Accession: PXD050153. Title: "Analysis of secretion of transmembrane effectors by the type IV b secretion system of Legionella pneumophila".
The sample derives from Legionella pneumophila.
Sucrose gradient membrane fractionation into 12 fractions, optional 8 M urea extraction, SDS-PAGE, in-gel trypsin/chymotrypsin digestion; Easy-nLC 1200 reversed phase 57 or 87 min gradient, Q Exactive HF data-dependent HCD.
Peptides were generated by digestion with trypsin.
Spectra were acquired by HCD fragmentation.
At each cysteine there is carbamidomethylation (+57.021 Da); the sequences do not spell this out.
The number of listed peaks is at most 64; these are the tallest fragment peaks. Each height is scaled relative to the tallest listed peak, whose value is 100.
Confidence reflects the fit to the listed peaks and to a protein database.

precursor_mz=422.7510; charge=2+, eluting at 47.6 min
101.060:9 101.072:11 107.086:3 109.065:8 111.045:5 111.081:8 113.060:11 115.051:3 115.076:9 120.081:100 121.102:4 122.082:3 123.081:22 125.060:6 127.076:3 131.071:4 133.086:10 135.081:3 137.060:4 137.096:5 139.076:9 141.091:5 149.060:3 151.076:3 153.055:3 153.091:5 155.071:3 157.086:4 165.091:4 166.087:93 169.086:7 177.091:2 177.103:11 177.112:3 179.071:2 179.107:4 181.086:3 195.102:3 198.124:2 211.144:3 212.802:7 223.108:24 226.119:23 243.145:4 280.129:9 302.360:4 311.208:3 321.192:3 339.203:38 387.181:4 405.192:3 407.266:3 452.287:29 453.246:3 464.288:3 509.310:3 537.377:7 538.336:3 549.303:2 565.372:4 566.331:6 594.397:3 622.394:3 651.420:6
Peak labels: immonium Q 101.07, GG internal 115.05, immonium F 120.08, y1 166.09, PQ-CO internal 198.12, b2 211.14, y2 223.11, PQ internal 226.12, y3 280.13, a3 311.21, b3-H2O 321.19, b3 339.20, b4 452.29, PQLIG internal 509.31, a5 537.38, b5 565.37, PQLIGG internal 566.33, a6 594.40, b6 622.39
Top candidate: LPQLIGGF 0.98
Formula: C41H65N9O10 | Calculated mass: 843.4854 Da | Error: +2.4 ppm | Backbone bonds with an ion: 6 of 7 | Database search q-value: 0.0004 | Peptide ends: one end was not made by the enzyme | Order taken from the database: L1-P2